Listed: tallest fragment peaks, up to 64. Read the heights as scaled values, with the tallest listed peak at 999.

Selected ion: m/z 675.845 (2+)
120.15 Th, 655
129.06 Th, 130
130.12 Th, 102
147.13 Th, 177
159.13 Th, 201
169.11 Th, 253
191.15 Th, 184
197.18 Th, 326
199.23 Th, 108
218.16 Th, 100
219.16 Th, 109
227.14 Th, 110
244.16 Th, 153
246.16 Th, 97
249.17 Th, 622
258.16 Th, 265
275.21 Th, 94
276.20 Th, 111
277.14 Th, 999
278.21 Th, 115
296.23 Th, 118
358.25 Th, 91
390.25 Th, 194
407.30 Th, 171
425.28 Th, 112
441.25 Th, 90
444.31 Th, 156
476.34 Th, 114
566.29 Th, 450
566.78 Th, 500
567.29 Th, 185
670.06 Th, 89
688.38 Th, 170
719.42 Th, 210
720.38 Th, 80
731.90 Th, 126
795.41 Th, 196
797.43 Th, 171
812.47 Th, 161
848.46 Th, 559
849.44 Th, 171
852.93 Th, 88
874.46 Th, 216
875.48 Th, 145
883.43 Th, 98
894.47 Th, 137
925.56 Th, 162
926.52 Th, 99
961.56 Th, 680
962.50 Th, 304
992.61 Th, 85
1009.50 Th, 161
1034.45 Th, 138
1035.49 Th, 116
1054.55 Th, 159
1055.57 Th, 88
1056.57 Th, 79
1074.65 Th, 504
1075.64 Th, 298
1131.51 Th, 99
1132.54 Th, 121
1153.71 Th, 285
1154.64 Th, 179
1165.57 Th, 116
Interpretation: FEILENETEVK
Probability: 99%
Mods: none
Backbone bonds with an ion: 7 of 10
Species: Nitrosopumilus maritimus
Labelled peaks:
| m/z | ion |
|---|---|
| 147.13 | y1 |
| 246.16 | y2 |
| 476.34 | y4 |
| 719.42 | y6 |
| 848.46 | y7 |
| 961.56 | y8 |
| 1074.65 | y9 |
| 277.14 | b2 |
| 390.25 | b3 |
| 129.06 | y1-18 |
| 358.25 | y3-17 |
| 249.17 | a2 |
| 720.38 | y6+i |
| 849.44 | y7+i |
| 962.50 | y8+i |
| 1075.64 | y9+i |

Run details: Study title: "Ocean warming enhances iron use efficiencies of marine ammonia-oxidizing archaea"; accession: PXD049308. The biological source of the sample is Nitrosopumilus maritimus SCM1. Recorded for this sample: strain: SCM1; material: whole cells; medium: trace metal clean medium with 1 mM ammonia. Digestion was done with trypsin. Which instrument? Orbitrap Fusion. Fragments were measured at unit resolution, so match them within 0.5 m/z.